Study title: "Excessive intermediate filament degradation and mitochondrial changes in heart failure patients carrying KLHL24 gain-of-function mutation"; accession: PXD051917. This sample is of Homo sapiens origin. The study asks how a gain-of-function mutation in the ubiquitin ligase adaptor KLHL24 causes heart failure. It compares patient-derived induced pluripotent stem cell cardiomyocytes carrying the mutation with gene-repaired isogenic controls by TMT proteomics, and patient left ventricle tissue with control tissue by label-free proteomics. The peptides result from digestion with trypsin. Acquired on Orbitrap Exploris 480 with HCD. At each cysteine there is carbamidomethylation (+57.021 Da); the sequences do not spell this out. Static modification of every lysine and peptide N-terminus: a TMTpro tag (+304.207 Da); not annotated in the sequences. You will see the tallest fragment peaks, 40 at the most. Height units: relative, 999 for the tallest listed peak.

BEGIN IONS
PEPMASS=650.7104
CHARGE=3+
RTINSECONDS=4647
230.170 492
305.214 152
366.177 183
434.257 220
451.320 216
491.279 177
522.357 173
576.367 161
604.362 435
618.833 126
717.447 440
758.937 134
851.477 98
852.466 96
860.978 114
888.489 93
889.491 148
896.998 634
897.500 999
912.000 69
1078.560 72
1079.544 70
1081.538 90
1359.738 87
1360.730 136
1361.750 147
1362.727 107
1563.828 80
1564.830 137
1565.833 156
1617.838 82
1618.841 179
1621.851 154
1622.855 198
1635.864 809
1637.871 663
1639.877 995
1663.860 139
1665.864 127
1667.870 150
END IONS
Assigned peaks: y1 +K 451.320, y2 +A 522.357, y5 +AEE 851.477, y11²⁺ 758.937, b1 +E 434.257, b2 +G 491.279, b3 +I 604.362, b4 +L 717.447, a3 576.367, tag ion 305.214
Candidate peptides:
* EGILPERAEEAK [0.99]
PTMs: only the fixed ones; Calculated mass: 1949.1079 Da; Mass error: +0.8 ppm; Share of listed intensity explained: 23%; Protein: Alpha-endosulfine (ENSA, O43768); Species: Homo sapiens